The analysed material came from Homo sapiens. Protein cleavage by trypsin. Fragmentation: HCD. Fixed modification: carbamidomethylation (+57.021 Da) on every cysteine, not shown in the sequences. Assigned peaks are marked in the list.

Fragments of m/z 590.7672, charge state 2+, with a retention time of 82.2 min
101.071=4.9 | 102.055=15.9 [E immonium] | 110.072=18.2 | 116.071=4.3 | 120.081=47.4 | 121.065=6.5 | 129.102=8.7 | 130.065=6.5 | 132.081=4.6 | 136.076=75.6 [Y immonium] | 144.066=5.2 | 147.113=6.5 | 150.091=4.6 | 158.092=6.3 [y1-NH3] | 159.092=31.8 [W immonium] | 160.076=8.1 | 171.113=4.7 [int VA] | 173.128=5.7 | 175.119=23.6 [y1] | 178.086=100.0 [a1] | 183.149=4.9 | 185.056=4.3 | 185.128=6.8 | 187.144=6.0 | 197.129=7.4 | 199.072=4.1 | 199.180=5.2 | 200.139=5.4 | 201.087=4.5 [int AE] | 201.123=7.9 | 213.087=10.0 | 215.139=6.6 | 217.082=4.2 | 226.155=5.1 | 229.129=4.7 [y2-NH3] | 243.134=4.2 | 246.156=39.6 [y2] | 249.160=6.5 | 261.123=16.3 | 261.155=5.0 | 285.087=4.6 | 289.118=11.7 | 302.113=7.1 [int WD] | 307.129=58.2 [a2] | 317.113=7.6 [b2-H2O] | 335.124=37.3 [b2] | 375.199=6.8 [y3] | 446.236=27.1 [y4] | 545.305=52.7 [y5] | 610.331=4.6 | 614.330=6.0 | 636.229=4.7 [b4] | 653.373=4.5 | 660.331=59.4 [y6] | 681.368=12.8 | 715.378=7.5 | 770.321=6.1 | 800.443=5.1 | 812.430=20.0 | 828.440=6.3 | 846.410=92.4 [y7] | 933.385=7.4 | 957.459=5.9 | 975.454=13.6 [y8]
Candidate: [Acetyl]-YEWDVAEAR
Certainty: 99%
Modified residues: acetylation on the N-terminus
Chemical formula: C53H73N13O18
Calculated monoisotopic mass: 1179.5197 Da
Share of listed intensity explained: 66%
Bonds covered: 8 of 8
Taxon: Homo sapiens
Measured neutral mass: 1179.520 Da
Residues whose order the peaks leave open: none